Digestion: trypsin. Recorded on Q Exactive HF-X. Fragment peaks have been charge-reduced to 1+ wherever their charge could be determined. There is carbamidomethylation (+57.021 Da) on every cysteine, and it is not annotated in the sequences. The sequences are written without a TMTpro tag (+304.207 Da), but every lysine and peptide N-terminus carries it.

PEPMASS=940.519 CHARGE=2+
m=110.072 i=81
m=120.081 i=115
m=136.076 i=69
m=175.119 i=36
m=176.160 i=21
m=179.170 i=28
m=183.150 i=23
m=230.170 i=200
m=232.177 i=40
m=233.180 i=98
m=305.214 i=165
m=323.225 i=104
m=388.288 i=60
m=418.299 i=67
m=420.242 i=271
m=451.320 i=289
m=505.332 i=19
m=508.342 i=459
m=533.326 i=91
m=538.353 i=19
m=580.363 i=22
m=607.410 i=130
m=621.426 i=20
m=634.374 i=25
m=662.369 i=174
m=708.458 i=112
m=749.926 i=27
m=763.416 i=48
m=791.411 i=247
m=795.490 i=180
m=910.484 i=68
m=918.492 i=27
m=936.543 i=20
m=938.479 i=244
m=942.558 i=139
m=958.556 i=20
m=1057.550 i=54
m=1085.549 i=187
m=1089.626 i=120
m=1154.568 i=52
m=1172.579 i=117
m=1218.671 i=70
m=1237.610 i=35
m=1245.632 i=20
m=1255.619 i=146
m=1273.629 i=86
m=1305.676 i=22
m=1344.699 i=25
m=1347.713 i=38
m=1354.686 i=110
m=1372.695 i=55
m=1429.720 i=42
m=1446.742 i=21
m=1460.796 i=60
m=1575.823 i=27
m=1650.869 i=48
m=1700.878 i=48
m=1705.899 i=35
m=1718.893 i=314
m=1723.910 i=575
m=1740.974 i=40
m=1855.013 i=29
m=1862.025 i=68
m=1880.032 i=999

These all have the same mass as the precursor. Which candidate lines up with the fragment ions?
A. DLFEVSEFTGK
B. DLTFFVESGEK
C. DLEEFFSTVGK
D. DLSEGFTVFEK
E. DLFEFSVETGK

C, namely DLEEFFSTVGK. Matched b and y ions stand at 8 for A, 8 for B, 20 for C, 7 for D and 8 for E.

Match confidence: secure, 99%
Assigned peaks: {"p": 1880.032, "y2": 508.342, "y1": 451.320, "b1": 420.242, "b4": 791.411, "b5": 938.479, "b6": 1085.549, "y5": 795.490, "b3": 662.369, "cleaved tag": 305.214, "b8-18": 1255.619, "y6": 942.558, "y3": 607.410, "y7": 1089.626, "b7": 1172.579, "imm. F": 120.081, "y4": 708.458, "b9-18": 1354.686, "b2": 533.326, "b8": 1273.629, "y8": 1218.671, "a5": 910.484, "y10": 1460.796, "b9": 1372.695, "a6": 1057.550, "b7-18": 1154.568, "a4": 763.416, "b10": 1429.720, "y9": 1347.713, "a3": 634.374, "a9": 1344.699, "a8": 1245.632, "a2": 505.332}